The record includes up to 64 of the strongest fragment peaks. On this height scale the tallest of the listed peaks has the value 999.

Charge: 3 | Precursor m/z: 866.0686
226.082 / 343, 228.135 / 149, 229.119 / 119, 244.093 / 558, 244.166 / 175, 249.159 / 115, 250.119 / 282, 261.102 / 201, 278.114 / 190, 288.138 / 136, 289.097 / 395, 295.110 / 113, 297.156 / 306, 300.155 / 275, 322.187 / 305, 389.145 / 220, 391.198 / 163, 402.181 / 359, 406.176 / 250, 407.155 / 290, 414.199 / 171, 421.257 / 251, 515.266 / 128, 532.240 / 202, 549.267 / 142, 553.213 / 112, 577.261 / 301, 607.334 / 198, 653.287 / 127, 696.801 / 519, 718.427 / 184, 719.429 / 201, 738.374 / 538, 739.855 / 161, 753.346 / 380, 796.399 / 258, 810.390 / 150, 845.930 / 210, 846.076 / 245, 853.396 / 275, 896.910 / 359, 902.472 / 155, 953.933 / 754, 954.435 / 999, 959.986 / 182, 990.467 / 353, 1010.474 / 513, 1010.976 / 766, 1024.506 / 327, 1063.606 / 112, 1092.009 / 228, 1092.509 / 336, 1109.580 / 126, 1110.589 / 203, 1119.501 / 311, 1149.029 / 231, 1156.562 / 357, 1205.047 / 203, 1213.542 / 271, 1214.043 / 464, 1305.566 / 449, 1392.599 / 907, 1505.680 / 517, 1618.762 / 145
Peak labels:
226.082 → int. EN-H2O
228.135 → int. IN
229.119 → int. VE
244.093 → int. EN
250.119 → int. NY-CO
261.102 → int. NC(+71.04)-CO
278.114 → int. NY
288.138 → int. C(+71.04)L
289.097 → int. NC(+71.04)
300.155 → b3
322.187 → y2
389.145 → int. ENY-H2O
391.198 → int. NYI
402.181 → int. INC(+71.04)
407.155 → int. ENY
414.199 → b4
421.257 → y3
515.266 → int. INC(+71.04)L
549.267 → a5
577.261 → b5
607.334 → y4
653.287 → y10++
696.801 → y11++
738.374 → y5
753.346 → y12++
853.396 → y6
896.910 → y14++
953.933 → y15++
954.435 → y15++ iso1
990.467 → y7
1010.474 → y16++
1010.976 → y16++ iso1
1092.009 → y17++
1092.509 → y17++ iso1
1119.501 → y8
1149.029 → y18++
1205.047 → y19-NH3++
1213.542 → y19++
1214.043 → y19++ iso1
1305.566 → y10
1392.599 → y11
1505.680 → y12
1618.762 → y13
What it could be: {"AVENYINC(+71.04)LLSGEEHDMWVFR": "good, 90%"}
Modifications: propionamide on C8
Chemical formula: C115H170N30O35S2
Intensity explained: 78%
Backbone bonds with an ion: 17 of 20
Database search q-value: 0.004
From protein: Serine-protein kinase ATM (ATM, Q13315)
Taxon: Homo sapiens
Residues the ladder does not order: A1-V2, G12-E13, F20-R21

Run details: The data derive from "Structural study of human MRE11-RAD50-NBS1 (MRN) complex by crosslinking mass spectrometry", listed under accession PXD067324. The origin of the sample is Homo sapiens. Crosslinking mass spectrometry of purified recombinant human MRE11-RAD50-NBS1 (MRN) complex bound to DNA in the presence of ATM, to support cryo-EM structural models of DNA end sensing. One crosslinked gel sample was injected twice with two stepped collision energy settings. Sample conditions: material: purified recombinant MRN complex with ATM and DNA; strain: Expi293F (expression host); treatment: BS3 crosslinking with 80 bp dsDNA, ATP and ATM; extract: in-gel trypsin digest. Digested with trypsin. MS instrument: Orbitrap Exploris 480. Peaks come from MaxQuant's processed lists, in which most multiply charged fragments are given as 1+.